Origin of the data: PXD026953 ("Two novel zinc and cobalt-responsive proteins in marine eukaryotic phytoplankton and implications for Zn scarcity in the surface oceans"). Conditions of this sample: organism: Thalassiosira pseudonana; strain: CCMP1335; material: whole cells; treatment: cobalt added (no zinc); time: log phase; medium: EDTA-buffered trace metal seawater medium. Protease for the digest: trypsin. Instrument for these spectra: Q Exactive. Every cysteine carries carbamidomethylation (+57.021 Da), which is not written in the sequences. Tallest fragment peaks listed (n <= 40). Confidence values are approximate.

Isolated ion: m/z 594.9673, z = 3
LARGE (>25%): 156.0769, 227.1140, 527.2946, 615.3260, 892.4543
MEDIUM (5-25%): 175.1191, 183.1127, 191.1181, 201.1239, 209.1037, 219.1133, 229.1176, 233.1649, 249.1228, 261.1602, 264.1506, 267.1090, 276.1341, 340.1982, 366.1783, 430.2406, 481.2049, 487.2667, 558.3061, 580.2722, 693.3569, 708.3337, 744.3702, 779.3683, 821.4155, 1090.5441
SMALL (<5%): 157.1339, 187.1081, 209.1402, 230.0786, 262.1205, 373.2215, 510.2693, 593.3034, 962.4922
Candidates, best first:
* IDVEHVQAFEGAFLAH 0.99
Elemental formula: C82H119N21O24
Calculated monoisotopic mass: 1781.8737 Da
Precursor error: +3.6 ppm
Explained intensity: 65%
Bond coverage: 11 of 15
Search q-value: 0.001
Protein match: ATP synthase subunit alpha (atpA, B8C6C6)
Residues: 487-502
Measured neutral mass: 1781.880 Da
Termini: one end was not made by the enzyme
Order not shown by the fragments: I1-D2, V3-V6
Ion assignments: y1 +H (156.0769) | y2 +A (227.1140) | y3 +L (340.1982) | y4 +F (487.2667) | y5 +A (558.3061) | y6 +G (615.3260) | y7 +E (744.3702) | b2 +ID (229.1176) | b6 (693.3569) | b7 +Q (821.4155) | b8 +A (892.4543) | y2-H2O (209.1037) | a2 (201.1239) | internal AF-CO (191.1181) | internal AF (219.1133) | internal FL-CO (233.1649) | internal FL (261.1602) | internal EH (267.1090) | internal GAF (276.1341) | internal VEH (366.1783) | internal DVEH (481.2049)